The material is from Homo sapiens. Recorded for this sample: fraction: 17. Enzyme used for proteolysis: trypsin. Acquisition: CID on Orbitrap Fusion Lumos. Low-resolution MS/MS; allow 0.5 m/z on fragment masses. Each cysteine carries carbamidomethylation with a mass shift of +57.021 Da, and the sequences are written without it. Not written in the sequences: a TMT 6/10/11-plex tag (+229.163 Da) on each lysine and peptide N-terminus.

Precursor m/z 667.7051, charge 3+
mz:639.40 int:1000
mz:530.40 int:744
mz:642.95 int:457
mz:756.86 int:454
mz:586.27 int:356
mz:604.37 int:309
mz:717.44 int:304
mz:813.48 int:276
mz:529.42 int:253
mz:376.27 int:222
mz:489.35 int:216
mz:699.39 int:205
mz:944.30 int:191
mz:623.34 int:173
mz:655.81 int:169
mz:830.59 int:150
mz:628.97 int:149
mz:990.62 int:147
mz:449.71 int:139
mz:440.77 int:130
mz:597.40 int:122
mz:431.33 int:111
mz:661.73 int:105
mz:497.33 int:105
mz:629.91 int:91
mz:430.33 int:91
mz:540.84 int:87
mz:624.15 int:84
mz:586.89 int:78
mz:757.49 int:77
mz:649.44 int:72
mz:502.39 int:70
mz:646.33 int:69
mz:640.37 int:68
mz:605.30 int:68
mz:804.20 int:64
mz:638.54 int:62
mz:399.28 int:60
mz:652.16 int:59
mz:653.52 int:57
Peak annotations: 642.95: b9^2; 756.86: b11^2; 586.27: b8^2; 604.37: y3; 717.44: y4; 529.42: b3; 376.27: y1; 489.35: y2; 699.39: b10^2; 830.59: y5; 990.62: y6; 449.71: b6^2; 440.77: b6-H2O^2; 661.73: prec-H2O^3; 497.33: b7-H2O^2; 605.30: y3 13C; 399.28: b5^2
Putative peptide: QNGMHTLCLLDIK
Reliability: 99%
Runners-up: none found
PTMs: only the fixed ones
Theoretical neutral mass: 2000.0953 Da
Precursor mass error: -0.9 ppm
Intensity explained: 48%
Cleavages seen: 9 of 12
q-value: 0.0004
Measured neutral mass: 2000.093 Da
Order not fixed by the main ion series: Q1-G3, M4-H5